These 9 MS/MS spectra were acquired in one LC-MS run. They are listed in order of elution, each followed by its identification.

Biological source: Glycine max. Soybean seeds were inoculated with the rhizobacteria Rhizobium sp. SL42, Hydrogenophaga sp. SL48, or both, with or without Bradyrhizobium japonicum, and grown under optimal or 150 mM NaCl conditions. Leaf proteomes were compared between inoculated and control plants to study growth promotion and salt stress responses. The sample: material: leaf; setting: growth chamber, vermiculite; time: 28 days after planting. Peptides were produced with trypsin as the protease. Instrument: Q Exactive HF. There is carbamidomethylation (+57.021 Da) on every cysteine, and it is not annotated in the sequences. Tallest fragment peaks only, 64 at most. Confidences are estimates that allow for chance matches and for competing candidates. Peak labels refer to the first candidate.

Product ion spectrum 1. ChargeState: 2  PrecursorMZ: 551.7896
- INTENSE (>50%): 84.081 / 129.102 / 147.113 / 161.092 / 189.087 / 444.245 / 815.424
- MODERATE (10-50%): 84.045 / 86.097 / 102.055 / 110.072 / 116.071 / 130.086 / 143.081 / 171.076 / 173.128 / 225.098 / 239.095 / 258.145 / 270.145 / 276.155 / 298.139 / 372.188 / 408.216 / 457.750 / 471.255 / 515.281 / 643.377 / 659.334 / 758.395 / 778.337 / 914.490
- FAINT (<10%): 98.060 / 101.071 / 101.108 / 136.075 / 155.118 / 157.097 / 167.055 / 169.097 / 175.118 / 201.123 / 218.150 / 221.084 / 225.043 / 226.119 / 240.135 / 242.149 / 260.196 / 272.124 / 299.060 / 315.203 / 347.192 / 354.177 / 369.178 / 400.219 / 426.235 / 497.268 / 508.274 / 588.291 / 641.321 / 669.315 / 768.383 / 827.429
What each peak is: 147.113 = y1 | 276.155 = y2 | 347.192 = y3 | 444.245 = y4 | 515.281 = y5 | 258.145 = y5²⁺ | 643.377 = y6 | 815.424 = y8 | 408.216 = y8²⁺ | 914.490 = y9 | 457.750 = y9²⁺ | 508.274 = y10²⁺ | 189.087 = b2 | 659.334 = b7 | 827.429 = b9 | 129.102 = y1-H2O | 130.086 = y1-NH3 | 426.235 = y4-H2O | 497.268 = y5-H2O | 171.076 = b2-H2O | 270.145 = b3-H2O | 641.321 = b7-H2O | 161.092 = a2 | 157.097 = internal VG | 169.097 = internal AP | 173.128 = internal TV-CO | 201.123 = internal TV | 240.135 = internal APA | 272.124 = internal VGD | 298.139 = internal PAE | 369.178 = internal APAE | 372.188 = internal GDKA | 400.219 = internal VGDK | 84.045 = imm(E-H2O) | 84.081 = imm(K-NH3) | 101.108 = imm(K) | 102.055 = imm(E)
Ranking:
#1 STVGDKAPAEK, probability 99%
Precursor error: -1.8 ppm; Order not shown by the fragments: G4-D5

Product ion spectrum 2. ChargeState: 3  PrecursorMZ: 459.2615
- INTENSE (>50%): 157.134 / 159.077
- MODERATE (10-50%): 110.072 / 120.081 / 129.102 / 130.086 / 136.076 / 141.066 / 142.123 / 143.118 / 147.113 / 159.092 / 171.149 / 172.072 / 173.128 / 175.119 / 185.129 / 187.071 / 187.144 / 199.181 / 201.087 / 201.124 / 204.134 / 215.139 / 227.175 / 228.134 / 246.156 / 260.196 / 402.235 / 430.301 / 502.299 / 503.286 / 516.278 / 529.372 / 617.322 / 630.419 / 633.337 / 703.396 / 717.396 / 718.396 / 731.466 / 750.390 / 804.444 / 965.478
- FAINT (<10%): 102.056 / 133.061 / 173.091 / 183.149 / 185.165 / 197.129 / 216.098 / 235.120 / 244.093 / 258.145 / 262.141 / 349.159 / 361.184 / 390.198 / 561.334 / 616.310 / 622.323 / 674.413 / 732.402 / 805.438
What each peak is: 147.113 = y1 | 204.134 = y2 | 402.235 = y4 | 516.278 = y5 | 750.390 = y7 | 965.478 = y9 | 185.129 = b2 | 129.102 = y1-H2O | 130.086 = y1-NH3 | 157.134 = a2 | 349.159 = internal PHN | 110.072 = imm(H)
Ranking:
#1 AILINTPHNPTGK, probability 99%
Precursor error: +0.5 ppm; Order not shown by the fragments: A1-I2, N5-T6, P7-H8, P10-T11
Probably co-isolated: LTSILQDK (2+, m/z 459.27): 215.139 = b2 | 262.141 = y2 | 390.198 = y3 | 503.286 = y4 | 703.396 = y6 | 804.444 = y7

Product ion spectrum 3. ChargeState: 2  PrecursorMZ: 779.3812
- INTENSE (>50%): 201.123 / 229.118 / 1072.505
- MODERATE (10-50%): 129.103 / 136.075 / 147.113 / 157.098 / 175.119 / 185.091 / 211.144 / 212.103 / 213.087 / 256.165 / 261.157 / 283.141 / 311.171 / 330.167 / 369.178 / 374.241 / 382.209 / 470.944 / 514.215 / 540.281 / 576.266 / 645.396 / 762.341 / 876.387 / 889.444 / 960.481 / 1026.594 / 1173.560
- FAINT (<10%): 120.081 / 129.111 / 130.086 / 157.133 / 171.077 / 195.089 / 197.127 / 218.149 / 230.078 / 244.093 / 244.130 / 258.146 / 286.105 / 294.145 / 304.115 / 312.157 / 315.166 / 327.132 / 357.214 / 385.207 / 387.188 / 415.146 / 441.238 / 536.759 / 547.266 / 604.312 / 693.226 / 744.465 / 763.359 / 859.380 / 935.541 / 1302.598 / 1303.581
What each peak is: 147.113 = y1 | 576.266 = y5 | 762.341 = y6 | 876.387 = y7 | 1072.505 = y9 | 536.759 = y9²⁺ | 1173.560 = y10 | 1302.598 = y11 | 157.098 = b2 | 256.165 = b3 | 385.207 = b4 | 130.086 = y1-NH3 | 258.146 = y2-H2O | 387.188 = y3-H2O | 129.103 = a2 | 357.214 = a4 | 311.171 = internal PVN | 312.157 = internal VET-H2O | 330.167 = internal VET
Ranking:
#1 VGVETPVNWGNEEK, probability 99%
Precursor error: +0.5 ppm; Taxon: Glycine max; Order not shown by the fragments: V1-G2, P6-V7, G10-E13

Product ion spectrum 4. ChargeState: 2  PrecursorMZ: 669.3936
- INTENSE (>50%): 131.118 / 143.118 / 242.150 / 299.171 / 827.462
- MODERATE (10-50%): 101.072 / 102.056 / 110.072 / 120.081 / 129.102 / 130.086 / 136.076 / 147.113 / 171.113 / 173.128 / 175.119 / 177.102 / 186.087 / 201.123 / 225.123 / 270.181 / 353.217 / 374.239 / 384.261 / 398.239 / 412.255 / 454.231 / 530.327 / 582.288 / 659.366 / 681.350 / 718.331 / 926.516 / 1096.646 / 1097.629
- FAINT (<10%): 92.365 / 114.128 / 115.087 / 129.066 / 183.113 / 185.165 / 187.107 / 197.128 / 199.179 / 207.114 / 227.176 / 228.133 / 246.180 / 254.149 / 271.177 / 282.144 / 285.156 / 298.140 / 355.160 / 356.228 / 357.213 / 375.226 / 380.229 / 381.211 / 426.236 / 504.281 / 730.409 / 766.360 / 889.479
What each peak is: 147.113 = y1 | 246.180 = y2 | 374.239 = y3 | 530.327 = y5 | 659.366 = y6 | 730.409 = y7 | 827.462 = y8 | 242.150 = b2 | 299.171 = b3 | 412.255 = b4 | 129.102 = y1-H2O | 130.086 = y1-NH3 | 356.228 = y3-H2O | 357.213 = y3-NH3 | 225.123 = b2-NH3 | 282.144 = b3-NH3 | 271.177 = a3 | 384.261 = a4 | 270.181 = internal GLV | 285.156 = internal GVQ | 298.140 = internal PAE | 355.160 = internal PAEG | 398.239 = internal QGLV | 454.231 = internal PAEGV | 582.288 = internal PAEGVQ | 101.072 = imm(Q) | 102.056 = imm(E)
Ranking:
#1 LQGLVPAEGVQVK, probability 99%
Precursor error: +0.9 ppm; Order not shown by the fragments: L1-Q2, G9-V10

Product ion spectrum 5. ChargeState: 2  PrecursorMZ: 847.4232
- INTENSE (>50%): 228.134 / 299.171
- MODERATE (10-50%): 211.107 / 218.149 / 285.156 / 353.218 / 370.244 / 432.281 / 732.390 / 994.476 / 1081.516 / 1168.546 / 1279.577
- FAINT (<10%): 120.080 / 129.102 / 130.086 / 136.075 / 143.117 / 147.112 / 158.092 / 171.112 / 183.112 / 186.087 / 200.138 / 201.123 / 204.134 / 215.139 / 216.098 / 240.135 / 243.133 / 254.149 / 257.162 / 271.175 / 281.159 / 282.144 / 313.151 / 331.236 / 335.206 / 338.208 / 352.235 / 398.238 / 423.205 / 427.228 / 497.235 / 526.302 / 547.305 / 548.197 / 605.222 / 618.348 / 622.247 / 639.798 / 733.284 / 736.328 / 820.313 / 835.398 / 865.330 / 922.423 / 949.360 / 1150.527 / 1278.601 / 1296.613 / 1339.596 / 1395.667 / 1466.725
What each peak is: 147.112 = y1 | 218.149 = y2 | 331.236 = y3 | 432.281 = y4 | 547.305 = y5 | 618.348 = y6 | 732.390 = y7 | 994.476 = y9 | 1081.516 = y10 | 1168.546 = y11 | 1296.613 = y12 | 1395.667 = y13 | 1466.725 = y14 | 228.134 = b2 | 299.171 = b3 | 398.238 = b4 | 526.302 = b5 | 129.102 = y1-H2O | 130.086 = y1-NH3 | 201.123 = y2-NH3 | 1150.527 = y11-H2O | 1278.601 = y12-H2O | 1279.577 = y12-NH3 | 639.798 = y12-H2O²⁺ | 211.107 = b2-NH3 | 281.159 = b3-H2O | 282.144 = b3-NH3 | 200.138 = a2 | 271.175 = a3 | 370.244 = a4 | 143.117 = internal AV-CO | 158.092 = internal NA-CO | 171.112 = internal AV | 186.087 = internal NA | 215.139 = internal TI | 216.098 = internal QS | 285.156 = internal NAV | 120.080 = imm(F)
Ranking:
#1 LNAVQSSFDNADTIAK, probability 99%
Precursor error: -0.0 ppm; Order not shown by the fragments: L1-N2, F8-D9
Probably co-isolated: EILGTCVSVGCTVDGK (2+, m/z 847.91): 204.134 = y2 | 243.133 = b2 | 736.328 = y7 | 835.398 = y8 | 922.423 = y9 | 1339.596 = y13

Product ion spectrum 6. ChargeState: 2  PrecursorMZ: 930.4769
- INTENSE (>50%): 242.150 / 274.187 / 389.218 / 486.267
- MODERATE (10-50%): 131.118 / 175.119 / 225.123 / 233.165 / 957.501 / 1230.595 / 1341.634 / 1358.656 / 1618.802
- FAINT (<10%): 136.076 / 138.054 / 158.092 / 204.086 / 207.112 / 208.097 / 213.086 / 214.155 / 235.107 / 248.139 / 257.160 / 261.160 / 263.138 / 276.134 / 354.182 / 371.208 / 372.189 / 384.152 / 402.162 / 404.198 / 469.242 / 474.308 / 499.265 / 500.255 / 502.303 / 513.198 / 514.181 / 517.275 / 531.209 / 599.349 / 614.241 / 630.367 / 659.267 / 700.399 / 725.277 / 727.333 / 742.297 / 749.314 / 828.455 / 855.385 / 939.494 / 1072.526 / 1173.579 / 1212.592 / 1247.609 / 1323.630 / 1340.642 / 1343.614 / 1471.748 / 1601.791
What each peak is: 175.119 = y1 | 274.187 = y2 | 486.267 = y4 | 599.349 = y5 | 700.399 = y6 | 828.455 = y7 | 957.501 = y8 | 1072.526 = y9 | 1173.579 = y10 | 1230.595 = y11 | 1358.656 = y12 | 1618.802 = y14 | 242.150 = b2 | 389.218 = b3 | 502.303 = b4 | 1471.748 = b13 | 158.092 = y1-NH3 | 257.160 = y2-NH3 | 469.242 = y4-NH3 | 939.494 = y8-H2O | 1212.592 = y11-H2O | 1340.642 = y12-H2O | 1341.634 = y12-NH3 | 1601.791 = y14-NH3 | 225.123 = b2-NH3 | 371.208 = b3-H2O | 372.189 = b3-NH3 | 214.155 = a2 | 474.308 = a4 | 213.086 = internal PD | 233.165 = internal FI-CO | 248.139 = internal QF-CO | 261.160 = internal FI | 276.134 = internal QF | 402.162 = internal QGTD | 517.275 = internal QFIQ
Ranking:
#1 IQFIQGTDEQTIPDVR, probability 99%
Precursor error: -1.7 ppm; Order not shown by the fragments: I1-Q2

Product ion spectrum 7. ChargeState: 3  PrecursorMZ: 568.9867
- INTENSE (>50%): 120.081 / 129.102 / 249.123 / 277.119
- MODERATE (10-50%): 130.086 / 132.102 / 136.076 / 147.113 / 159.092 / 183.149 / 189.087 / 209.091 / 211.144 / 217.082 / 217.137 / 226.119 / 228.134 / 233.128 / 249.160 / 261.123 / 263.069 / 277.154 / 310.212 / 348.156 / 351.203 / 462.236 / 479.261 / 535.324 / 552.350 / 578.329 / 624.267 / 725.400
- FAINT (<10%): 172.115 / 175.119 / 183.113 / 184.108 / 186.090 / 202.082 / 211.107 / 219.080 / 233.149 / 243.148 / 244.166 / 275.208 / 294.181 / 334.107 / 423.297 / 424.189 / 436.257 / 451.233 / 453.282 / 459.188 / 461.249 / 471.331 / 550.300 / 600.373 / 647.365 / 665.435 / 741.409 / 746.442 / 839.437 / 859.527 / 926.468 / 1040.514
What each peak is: 147.113 = y1 | 294.181 = y2 | 351.203 = y3 | 479.261 = y4 | 578.329 = y5 | 725.400 = y6 | 839.437 = y7 | 926.468 = y8 | 1040.514 = y9 | 243.148 = b2 | 453.282 = b4 | 552.350 = b5 | 665.435 = b6 | 129.102 = y1-H2O | 130.086 = y1-NH3 | 277.154 = y2-NH3 | 461.249 = y4-H2O | 462.236 = y4-NH3 | 226.119 = b2-NH3 | 436.257 = b4-NH3 | 535.324 = b5-NH3 | 310.212 = internal PLV | 423.297 = internal PLVL | 120.081 = imm(F)
Ranking:
#1 NKPLVLNSNFVQGFK, probability 99%
Precursor error: +1.4 ppm; Taxon: Glycine max; Order not shown by the fragments: N1-K2, P3-L4

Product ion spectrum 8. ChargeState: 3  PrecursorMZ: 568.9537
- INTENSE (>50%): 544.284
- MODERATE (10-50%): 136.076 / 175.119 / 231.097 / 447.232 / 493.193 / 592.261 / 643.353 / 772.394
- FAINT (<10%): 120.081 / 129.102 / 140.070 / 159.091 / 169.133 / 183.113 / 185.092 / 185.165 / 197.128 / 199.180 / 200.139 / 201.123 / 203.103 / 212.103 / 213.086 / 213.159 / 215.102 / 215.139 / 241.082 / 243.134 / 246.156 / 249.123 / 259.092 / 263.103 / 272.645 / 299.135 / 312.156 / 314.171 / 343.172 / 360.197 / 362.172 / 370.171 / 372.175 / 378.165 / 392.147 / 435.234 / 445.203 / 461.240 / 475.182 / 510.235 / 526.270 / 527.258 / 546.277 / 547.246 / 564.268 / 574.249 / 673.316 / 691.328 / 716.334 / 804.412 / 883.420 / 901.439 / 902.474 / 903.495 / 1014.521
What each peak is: 175.119 = y1 | 246.156 = y2 | 360.197 = y3 | 447.232 = y4 | 544.284 = y5 | 272.645 = y5²⁺ | 643.353 = y6 | 772.394 = y7 | 901.439 = y8 | 1014.521 = y9 | 231.097 = b2 | 378.165 = b3 | 493.193 = b4 | 592.261 = b5 | 691.328 = b6 | 804.412 = b7 | 343.172 = y3-NH3 | 526.270 = y5-H2O | 527.258 = y5-NH3 | 883.420 = y8-H2O | 213.086 = b2-H2O | 475.182 = b4-H2O | 574.249 = b5-H2O | 673.316 = b6-H2O | 203.103 = a2 | 564.268 = a5 | 169.133 = internal VP-CO | 185.092 = internal PS | 185.165 = internal VI-CO | 197.128 = internal VP | 213.159 = internal VI | 215.102 = internal DV | 215.139 = internal IE-CO | 241.082 = internal EE-H2O | 243.134 = internal IE | 259.092 = internal EE | 263.103 = internal FD | 299.135 = internal PSN | 314.171 = internal DVV | 362.172 = internal FDV | 370.171 = internal PSNA | 372.175 = internal IEE | 392.147 = internal EFD | 461.240 = internal FDVV | 120.081 = imm(F)
Ranking:
#1 TEFDVVIEEVPSNAR, probability 99%
Precursor error: +1.5 ppm; Taxon: Glycine max; Order not shown by the fragments: T1-E2

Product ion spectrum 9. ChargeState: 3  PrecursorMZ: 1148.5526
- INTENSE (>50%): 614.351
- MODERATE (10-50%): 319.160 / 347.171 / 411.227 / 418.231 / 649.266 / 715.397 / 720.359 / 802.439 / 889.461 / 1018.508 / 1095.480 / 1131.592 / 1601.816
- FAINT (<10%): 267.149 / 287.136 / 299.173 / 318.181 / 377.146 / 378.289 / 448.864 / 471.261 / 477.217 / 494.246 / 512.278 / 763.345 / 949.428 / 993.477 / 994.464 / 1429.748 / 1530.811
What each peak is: 319.160 = y3 | 418.231 = y4 | 614.351 = y6 | 715.397 = y7 | 802.439 = y8 | 889.461 = y9 | 1018.508 = y10 | 1131.592 = y11 | 1429.748 = y14 | 1530.811 = y15 | 1601.816 = y16 | 347.171 = b3 | 494.246 = b4 | 1095.480 = b10 | 477.217 = b4-NH3 | 763.345 = b7-NH3 | 287.136 = internal GQT | 299.173 = internal ANI | 377.146 = internal GGFD | 411.227 = internal PVVD
Ranking:
#1 QAFFGQTDAEGGFDSNAVATANILESSTPVVDGK, probability 90%
Precursor error: +5.7 ppm; Order not shown by the fragments: Q1-F3, G5-E10, G11-V18, A21-I23, P29-V30, D32-K34